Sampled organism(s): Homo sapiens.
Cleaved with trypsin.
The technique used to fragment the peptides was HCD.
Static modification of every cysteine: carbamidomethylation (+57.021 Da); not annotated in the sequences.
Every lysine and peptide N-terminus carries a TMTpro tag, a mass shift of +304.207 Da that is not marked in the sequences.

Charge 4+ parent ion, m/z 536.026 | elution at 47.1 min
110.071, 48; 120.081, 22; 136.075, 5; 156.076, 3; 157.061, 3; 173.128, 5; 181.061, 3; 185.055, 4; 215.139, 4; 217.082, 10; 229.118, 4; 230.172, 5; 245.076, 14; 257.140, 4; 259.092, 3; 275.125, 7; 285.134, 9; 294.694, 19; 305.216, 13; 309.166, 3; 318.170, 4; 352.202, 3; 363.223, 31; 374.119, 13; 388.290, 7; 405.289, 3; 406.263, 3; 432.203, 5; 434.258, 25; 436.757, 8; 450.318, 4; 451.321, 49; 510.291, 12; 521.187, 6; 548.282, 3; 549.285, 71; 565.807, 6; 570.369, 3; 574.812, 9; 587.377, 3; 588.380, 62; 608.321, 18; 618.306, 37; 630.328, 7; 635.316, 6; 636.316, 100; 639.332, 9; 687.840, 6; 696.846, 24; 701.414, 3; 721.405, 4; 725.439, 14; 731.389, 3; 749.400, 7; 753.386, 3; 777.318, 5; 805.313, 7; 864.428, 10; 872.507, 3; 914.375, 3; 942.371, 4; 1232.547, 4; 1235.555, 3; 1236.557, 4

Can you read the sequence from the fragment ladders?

With a charge of 4+, the precursor at m/z 536.026 amounts to 2140.075 Da as a neutral molecule.

Starting from water plus a proton (19.018), the y series reads from the C-terminus:
y1 451.321: +432.303 = K(+304.21)
y2 588.380: +137.059 = H
y3 725.439: +137.059 = H
y4 872.507: +147.068 = F
Last y -> MH+ (whole peptide): 1268.58 = residues left unassigned

b series, reading in from the N-terminus, initial value a proton (1.007):
b1 434.258: +433.251 = E with the terminal +304.21
b2 549.285: +115.027 = D
b3 636.316: +87.031 = S
b4 749.400: +113.084 = L/I
b5 864.428: +115.028 = D

Between the cleavages of b 864.428 and y 872.507, by the precursor mass: 405.15 = residues left unassigned

From these steps alone: EDSLD[gap 405.15]FHHK. L stands for leucine or isoleucine, which have the same mass.

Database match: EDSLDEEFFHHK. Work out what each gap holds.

405.15 = EEF (calculated 405.154)
Its calculated mass is 2140.072 Da, and the precursor gives 2140.075.

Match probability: 99%
Marked peaks:
m/z 110.07: imm H
m/z 120.08: imm F
m/z 217.08: int. DE-CO
m/z 229.12: int. LD
m/z 245.08: int. DE
m/z 257.14: int. FH-CO
m/z 259.09: int. EE
m/z 275.13: int. HH
m/z 285.13: int. FH
m/z 294.69: y2++
m/z 305.22: cleaved tag
m/z 363.22: y3++
m/z 374.12: int. DEE
m/z 406.26: a1
m/z 432.20: int. FFH
m/z 434.26: b1
m/z 436.76: y4++
m/z 451.32: y1
m/z 510.29: y5++
m/z 521.19: int. DEEF
m/z 549.29: b2
m/z 565.81: y6-H2O++
m/z 570.37: y2-H2O
m/z 574.81: y6++
m/z 588.38: y2
m/z 608.32: a3
m/z 618.31: b3-H2O
m/z 630.33: y7-H2O++
m/z 636.32: b3
m/z 639.33: y7++
m/z 687.84: y8-H2O++
m/z 696.85: y8++
m/z 721.41: a4
m/z 725.44: y3
m/z 731.39: b4-H2O
m/z 749.40: b4
m/z 753.39: y9++
m/z 864.43: b5
m/z 872.51: y4